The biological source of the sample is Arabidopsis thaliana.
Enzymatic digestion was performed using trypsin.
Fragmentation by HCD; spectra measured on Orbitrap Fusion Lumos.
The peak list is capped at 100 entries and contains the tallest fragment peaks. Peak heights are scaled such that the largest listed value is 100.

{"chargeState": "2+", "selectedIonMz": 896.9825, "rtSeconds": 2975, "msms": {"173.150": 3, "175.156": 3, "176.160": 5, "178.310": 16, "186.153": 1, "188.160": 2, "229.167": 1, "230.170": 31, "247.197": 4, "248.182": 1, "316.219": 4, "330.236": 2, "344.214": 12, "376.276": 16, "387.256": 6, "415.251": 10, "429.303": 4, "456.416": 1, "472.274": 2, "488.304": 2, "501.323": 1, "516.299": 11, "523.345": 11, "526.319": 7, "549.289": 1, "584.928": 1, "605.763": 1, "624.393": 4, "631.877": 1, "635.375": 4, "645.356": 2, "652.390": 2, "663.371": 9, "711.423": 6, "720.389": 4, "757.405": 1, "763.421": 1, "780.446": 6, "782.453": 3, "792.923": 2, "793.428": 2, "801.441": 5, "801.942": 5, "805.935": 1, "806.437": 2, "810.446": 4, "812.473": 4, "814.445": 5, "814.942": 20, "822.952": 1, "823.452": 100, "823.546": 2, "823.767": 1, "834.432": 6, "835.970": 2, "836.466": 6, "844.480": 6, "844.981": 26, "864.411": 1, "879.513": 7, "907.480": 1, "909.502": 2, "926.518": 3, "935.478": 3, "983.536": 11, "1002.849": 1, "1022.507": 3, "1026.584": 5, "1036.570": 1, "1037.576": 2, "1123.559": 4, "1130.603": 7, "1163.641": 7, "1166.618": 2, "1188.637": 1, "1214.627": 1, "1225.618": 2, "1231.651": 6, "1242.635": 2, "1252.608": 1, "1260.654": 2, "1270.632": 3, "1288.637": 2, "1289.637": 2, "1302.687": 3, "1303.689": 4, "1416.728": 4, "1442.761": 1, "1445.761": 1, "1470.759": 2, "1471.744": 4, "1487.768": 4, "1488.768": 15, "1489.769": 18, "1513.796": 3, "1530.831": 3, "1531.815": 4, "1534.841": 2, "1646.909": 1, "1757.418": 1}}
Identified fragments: intact tag = 230.170, a1 = 316.219, b1 = 344.214, a2 = 387.256, b2 = 415.251, a3 = 488.304, b3 = 516.299, y2 = 523.345, a4 = 635.375, b4-H2O = 645.356, b4 = 663.371, b5 = 720.389, b11-NH3²⁺ = 805.935, a6 = 806.437, b11²⁺ = 814.445, b6 = 834.432, a7 = 907.480, b7 = 935.478, b8 = 1022.507, b9 = 1123.559, y8 = 1130.603, a10 = 1242.635, b10-H2O = 1252.608, y9-NH3 = 1260.654, b10 = 1270.632
Putative peptide: (tmt)-NATFGNTSTFK(tmt)F, probability 0.99
PTMs: a TMT 6/10/11-plex tag on the N-terminus and a TMT 6/10/11-plex tag on K11 | Formula: C77[13C]8H127N17[15N]2O23 | Intensity explained: 26% | Bonds covered: 11 of 11 | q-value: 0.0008 | Observed mass: 1791.950 Da | Stretches of unproven order: none